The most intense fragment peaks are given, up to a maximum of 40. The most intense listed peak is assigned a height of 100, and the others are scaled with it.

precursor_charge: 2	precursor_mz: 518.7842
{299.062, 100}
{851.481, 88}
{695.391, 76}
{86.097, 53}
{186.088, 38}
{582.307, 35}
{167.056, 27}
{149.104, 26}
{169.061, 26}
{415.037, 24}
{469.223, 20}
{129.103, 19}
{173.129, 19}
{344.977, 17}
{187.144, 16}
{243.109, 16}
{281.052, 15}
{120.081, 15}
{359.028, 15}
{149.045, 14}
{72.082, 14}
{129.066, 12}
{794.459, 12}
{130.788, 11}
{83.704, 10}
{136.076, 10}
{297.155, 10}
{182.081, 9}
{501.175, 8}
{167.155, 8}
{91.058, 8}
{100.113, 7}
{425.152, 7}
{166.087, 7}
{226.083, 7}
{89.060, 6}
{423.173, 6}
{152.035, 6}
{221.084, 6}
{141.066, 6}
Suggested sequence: GQGVLIRMY (99%)
Molecular formula: C46H77N13O12S | Bonds covered: 6 of 8 | Taxon: Homo sapiens | Neutral mass: 1035.554 Da
Peaks accounted for: 851.481 -> y7, 695.391 -> y5, 86.097 -> imm. L/I, 186.088 -> b2, 582.307 -> y4, 169.061 -> b2-NH3, 469.223 -> y3, 243.109 -> b3, 72.082 -> imm. V, 794.459 -> y6, 136.076 -> imm. Y, 182.081 -> y1, 226.083 -> b3-NH3

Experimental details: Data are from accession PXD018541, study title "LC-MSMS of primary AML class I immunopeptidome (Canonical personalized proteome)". Source organism: Homo sapiens. About 98 million thawed leukemic blasts were snap-frozen. MHC class I peptides were immunopurified and analysed by label-free LC-MS/MS on a Q Exactive HF, mostly in two technical replicates per sample. Sample details: material: leukemic blasts; clinical group: acute myeloid leukemia; extract: MHC class I peptides. A protease was not used on the sample before the peptides were measured. Acquisition was done on Q Exactive HF.